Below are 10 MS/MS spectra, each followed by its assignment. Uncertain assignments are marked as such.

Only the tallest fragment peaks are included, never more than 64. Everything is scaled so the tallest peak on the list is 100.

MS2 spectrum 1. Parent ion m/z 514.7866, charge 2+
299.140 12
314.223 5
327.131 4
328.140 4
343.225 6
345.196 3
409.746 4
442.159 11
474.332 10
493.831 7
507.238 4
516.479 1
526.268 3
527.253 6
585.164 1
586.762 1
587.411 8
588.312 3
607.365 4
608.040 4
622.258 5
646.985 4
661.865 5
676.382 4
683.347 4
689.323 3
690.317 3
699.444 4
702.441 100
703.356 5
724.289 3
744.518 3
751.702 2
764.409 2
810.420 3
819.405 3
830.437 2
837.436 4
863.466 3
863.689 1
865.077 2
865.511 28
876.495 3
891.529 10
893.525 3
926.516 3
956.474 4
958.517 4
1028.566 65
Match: YYDILK[hydroxyisobutyryl]K
Confidence: tentative, 40%
Alternative assignments: YYDIIK[hydroxyisobutyryl]K (tentative, 40%); YYDILKK[hydroxyisobutyryl] (doubtful, 5%)
Interpreted peaks (first sequence): a2 at 299.140 | b2 at 327.131 | b3 at 442.159 | y3 at 474.332 | y4 at 587.411 | y5 at 702.441 | y6 at 865.511 | precursor at 1028.566

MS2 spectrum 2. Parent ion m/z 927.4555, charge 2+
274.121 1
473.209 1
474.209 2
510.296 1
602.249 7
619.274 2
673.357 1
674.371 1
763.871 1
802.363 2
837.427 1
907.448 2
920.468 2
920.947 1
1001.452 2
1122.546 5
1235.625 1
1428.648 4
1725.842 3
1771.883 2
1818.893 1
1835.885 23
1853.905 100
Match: QM[Oxidation]K[hydroxyisobutyryl]EISQAYYTVYK
Confidence: tentative, 40%
Interpreted peaks: b3-NH3 at 473.209 | y4 at 510.296 | b4-NH3 at 602.249 | b4 at 619.274 | y5 at 673.357 | b12-H2O(2+) at 763.871 | b6-NH3 at 802.363 | y7 at 907.448 | b8-NH3 at 1001.452 | y9 at 1122.546 | y10 at 1235.625 | b11-NH3 at 1428.648 | y13 at 1725.842 | precursor at 1853.905

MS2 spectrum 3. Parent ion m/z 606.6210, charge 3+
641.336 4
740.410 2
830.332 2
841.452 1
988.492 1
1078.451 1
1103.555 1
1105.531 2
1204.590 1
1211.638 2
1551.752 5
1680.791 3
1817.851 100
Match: HEAFETDFTVHK[hydroxyisobutyryl]DR
Confidence: fairly confident, 85%
Elemental formula: C80H116N22O27
Interpreted peaks: y4 at 641.336 | y5 at 740.410 | b7 at 830.332 | y6 at 841.452 | b9 at 1078.451 | y8 at 1103.555 | y9 at 1204.590 | y12 at 1551.752 | y13 at 1680.791 | precursor at 1817.851

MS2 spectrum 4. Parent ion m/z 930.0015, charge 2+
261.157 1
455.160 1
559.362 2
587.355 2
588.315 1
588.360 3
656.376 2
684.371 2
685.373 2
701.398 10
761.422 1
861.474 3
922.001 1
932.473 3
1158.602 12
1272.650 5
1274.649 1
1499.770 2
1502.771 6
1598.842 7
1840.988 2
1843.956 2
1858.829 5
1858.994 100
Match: IFVGGLNPEATEEK[hydroxyisobutyryl]IR
Confidence: doubtful, 35%
Interpreted peaks: b2 at 261.157 | a6 at 559.362 | b6 at 587.355 | b7-NH3 at 684.371 | b7 at 701.398 | y6 at 861.474 | y9 at 1158.602 | y10 at 1272.650 | y13 at 1499.770 | y14 at 1598.842 | precursor at 1858.994

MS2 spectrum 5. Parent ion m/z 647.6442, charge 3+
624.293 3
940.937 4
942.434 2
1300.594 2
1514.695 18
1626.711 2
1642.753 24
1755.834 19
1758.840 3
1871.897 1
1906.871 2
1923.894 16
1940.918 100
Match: ANIQDVEK[hydroxyisobutyryl]DEDGKEHK
Confidence: doubtful, 20%
Alternative assignments: ANIQDVEKDEDGK[hydroxyisobutyryl]EHK (doubtful, 15%)
Interpreted peaks (first sequence): b6-NH3 at 624.293 | y10 at 1300.594 | y12 at 1514.695 | y13 at 1642.753 | y14 at 1755.834 | precursor at 1940.918

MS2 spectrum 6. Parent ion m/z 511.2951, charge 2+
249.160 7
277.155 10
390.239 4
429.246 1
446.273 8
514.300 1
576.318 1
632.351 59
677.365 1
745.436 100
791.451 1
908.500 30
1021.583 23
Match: IYIWK[hydroxyisobutyryl]GR
Confidence: fairly confident, 90%
Elemental formula: C50H76N12O11
Interpreted peaks: a2 at 249.160 | b2 at 277.155 | b3 at 390.239 | y3-NH3 at 429.246 | y3 at 446.273 | internal IWK[hydroxyisobutyryl] at 514.300 | b4 at 576.318 | y4 at 632.351 | internal YIWK[hydroxyisobutyryl] at 677.365 | y5 at 745.436 | y6 at 908.500 | precursor at 1021.583

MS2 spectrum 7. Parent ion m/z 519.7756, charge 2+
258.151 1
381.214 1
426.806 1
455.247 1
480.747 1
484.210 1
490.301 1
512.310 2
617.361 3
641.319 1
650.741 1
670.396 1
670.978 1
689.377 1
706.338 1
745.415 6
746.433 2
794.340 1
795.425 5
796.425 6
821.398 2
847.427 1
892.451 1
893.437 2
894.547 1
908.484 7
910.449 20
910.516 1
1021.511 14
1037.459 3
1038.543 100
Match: KDAEK[hydroxyisobutyryl]YAK
Confidence: fairly confident, 90%
Elemental formula: C46H75N11O16
Interpreted peaks: y3 at 381.214 | b5-NH3 at 641.319 | y6 at 795.425 | b6 at 821.398 | b7 at 892.451 | y7-NH3 at 893.437 | y7 at 910.449 | precursor at 1038.543

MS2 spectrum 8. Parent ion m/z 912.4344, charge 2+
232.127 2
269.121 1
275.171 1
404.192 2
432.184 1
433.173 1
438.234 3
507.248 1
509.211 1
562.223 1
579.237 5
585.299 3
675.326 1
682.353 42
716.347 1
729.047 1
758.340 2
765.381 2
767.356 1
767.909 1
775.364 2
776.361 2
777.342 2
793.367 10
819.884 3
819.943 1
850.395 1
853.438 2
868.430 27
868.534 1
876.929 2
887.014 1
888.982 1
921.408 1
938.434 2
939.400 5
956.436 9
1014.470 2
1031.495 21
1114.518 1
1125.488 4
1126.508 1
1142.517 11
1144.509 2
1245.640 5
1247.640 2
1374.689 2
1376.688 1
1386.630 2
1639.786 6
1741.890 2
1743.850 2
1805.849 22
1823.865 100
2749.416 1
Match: ANTYEK[hydroxyisobutyryl]YWPFYQK
Confidence: fairly confident, 90%
Elemental formula: C89H118N18O24
Interpreted peaks: b3-H2O at 269.121 | y2 at 275.171 | b4-H2O at 432.184 | b4-NH3 at 433.173 | y3 at 438.234 | b5-NH3 at 562.223 | b5 at 579.237 | y4 at 585.299 | y5 at 682.353 | a6 at 765.381 | b11(2+) at 775.364 | b6-NH3 at 776.361 | b6 at 793.367 | y11(2+) at 819.884 | y6 at 868.430 | y12(2+) at 876.929 | b7-H2O at 938.434 | b7-NH3 at 939.400 | b7 at 956.436 | y7-NH3 at 1014.470 | y7 at 1031.495 | a8 at 1114.518 | b8-NH3 at 1125.488 | b8 at 1142.517 | y8 at 1245.640 | y9 at 1374.689 | b10 at 1386.630 | precursor at 1823.865

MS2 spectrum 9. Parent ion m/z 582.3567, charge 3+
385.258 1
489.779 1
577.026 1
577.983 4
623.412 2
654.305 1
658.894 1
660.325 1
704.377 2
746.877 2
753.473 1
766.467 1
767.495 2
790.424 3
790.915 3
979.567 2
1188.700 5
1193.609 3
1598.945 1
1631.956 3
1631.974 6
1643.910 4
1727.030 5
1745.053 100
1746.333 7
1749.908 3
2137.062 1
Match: ITK[hydroxyisobutyryl]KPIPEEHLILK
Confidence: doubtful, 35%
Interpreted peaks: y8(2+) at 489.779 | y5 at 623.412 | y11(2+) at 658.894 | b6 at 767.495 | y10 at 1188.700 | b13 at 1598.945 | y13 at 1631.974

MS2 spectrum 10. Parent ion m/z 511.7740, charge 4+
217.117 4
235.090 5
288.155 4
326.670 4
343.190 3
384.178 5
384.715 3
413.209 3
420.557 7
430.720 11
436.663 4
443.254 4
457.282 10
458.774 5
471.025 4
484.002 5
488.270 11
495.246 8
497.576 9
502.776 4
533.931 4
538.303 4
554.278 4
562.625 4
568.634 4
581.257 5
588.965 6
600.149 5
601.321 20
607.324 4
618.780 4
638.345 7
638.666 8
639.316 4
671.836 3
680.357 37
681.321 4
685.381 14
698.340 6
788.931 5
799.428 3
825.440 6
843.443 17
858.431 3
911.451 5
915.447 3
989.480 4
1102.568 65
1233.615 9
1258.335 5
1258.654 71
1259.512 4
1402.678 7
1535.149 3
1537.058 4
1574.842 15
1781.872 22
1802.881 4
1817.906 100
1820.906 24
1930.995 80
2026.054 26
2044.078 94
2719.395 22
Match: IIDEK[hydroxyisobutyryl]TGVIEHEHPVNK
Confidence: fairly confident, 90%
Elemental formula: C90H146N24O30
Interpreted peaks: b5(2+) at 343.190 | b6-H2O(2+) at 384.715 | y7(2+) at 430.720 | y4 at 457.282 | y8(2+) at 495.246 | y10(2+) at 601.321 | y12-NH3(2+) at 671.836 | y12(2+) at 680.357 | b5 at 685.381 | b7-H2O at 825.440 | b7 at 843.443 | y8 at 989.480 | y9 at 1102.568 | y11 at 1258.654 | y15 at 1817.906 | y16 at 1930.995 | precursor at 2044.078

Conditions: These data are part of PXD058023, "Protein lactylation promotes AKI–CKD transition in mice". Biological source: Mus musculus. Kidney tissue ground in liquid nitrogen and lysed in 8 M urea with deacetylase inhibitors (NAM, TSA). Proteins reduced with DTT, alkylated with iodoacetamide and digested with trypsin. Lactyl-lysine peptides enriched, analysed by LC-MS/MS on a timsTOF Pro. The proteins had been digested by trypsin. The measurements were made on timsTOF Pro. Processing: isotope clusters collapsed and converted to charge 1; other peaks left as measured.